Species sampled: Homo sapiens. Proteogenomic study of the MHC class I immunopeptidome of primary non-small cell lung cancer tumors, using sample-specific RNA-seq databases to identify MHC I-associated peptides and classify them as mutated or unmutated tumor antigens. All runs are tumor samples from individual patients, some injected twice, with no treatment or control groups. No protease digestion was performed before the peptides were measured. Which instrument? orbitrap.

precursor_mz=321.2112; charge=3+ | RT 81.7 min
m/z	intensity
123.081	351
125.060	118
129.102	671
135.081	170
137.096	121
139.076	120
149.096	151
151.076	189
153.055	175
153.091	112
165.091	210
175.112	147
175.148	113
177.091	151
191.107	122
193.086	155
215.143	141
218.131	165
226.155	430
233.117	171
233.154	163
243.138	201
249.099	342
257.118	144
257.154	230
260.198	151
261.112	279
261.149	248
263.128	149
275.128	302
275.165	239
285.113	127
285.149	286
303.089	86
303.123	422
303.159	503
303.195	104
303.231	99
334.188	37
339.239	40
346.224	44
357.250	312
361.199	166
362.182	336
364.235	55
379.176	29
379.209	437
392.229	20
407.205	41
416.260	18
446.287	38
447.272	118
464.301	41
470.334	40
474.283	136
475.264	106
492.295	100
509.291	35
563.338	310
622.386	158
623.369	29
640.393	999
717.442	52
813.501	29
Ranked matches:
1. IQHLIPKI (fairly high, 95%)
Modifications: none
Monoisotopic mass: 960.6120 Da
Precursor error: -0.3 ppm
Intensity explained: 17%
Bond coverage: 4 of 7
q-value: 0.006
Taxon: Homo sapiens
Interpreted peaks:
y2	260.20
y3	357.25
y4	470.33
b3	379.21
b4	492.30
b5++	303.20
y3-H2O	339.24
y7-NH3++	416.26
b3-H2O	361.20
b3-NH3	362.18
b4-H2O	474.28
b4-NH3	475.26
b7-NH3	813.50
a4	464.30